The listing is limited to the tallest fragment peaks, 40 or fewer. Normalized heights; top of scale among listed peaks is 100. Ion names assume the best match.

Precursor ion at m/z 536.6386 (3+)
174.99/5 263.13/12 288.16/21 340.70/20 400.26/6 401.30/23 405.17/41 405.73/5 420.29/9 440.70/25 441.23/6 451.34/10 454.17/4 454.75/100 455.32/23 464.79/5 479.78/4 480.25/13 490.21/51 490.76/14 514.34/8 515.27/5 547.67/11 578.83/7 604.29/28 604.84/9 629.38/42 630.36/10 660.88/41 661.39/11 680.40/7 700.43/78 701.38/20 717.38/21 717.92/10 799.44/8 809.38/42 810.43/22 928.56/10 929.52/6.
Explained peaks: {"174.99": "y1 +R", "288.16": "y2 +L", "401.30": "y3 +I", "514.34": "y4 +L", "629.38": "y5 +D", "700.43": "y6 +A", "799.44": "y7 +V", "400.26": "y7++", "928.56": "y8 +E", "464.79": "y8++", "420.29": "b1 +[TMTpro]-D", "680.40": "b3 +LM[Oxidation]", "340.70": "b3++", "809.38": "b4 +E", "405.17": "b4++", "454.75": "b5++ +V", "490.21": "b6++ +A", "547.67": "b7++ +D", "604.29": "b8++ +L", "660.88": "b9++ +I", "717.38": "b10++ +L", "630.36": "y5 iso1", "701.38": "y6 iso1", "810.43": "b4 iso1", "929.52": "y8 iso1"}
Top candidate: [TMTpro]-DLM[Oxidation]EVADLILR
Confidence: near certain, 99%
Could also be: n/a
Modifications: a TMTpro tag on the N-terminus and oxidation on M3 | Calculated monoisotopic mass: 1606.8925 Da | Explained intensity: 80% | Cleavages seen: 9 of 10 | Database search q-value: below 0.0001 | From protein: Circadian input-output histidine kinase CikA (KY5_2675, A0A291Q895) | Measured neutral mass: 1606.894 Da | Order taken from the database: L2-M3

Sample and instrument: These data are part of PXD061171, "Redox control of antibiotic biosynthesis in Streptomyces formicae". Sample source (organism): Streptomyces formicae. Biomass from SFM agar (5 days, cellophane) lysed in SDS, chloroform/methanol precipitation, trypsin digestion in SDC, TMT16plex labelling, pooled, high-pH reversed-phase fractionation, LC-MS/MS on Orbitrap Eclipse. Sample conditions: material: whole-cell biomass; medium: SFM agar; time: 5 days growth. The sample was digested using trypsin. Instrument used: Orbitrap Eclipse. Fragmentation used: CID. Fragment m/z values are accurate only to about 0.5.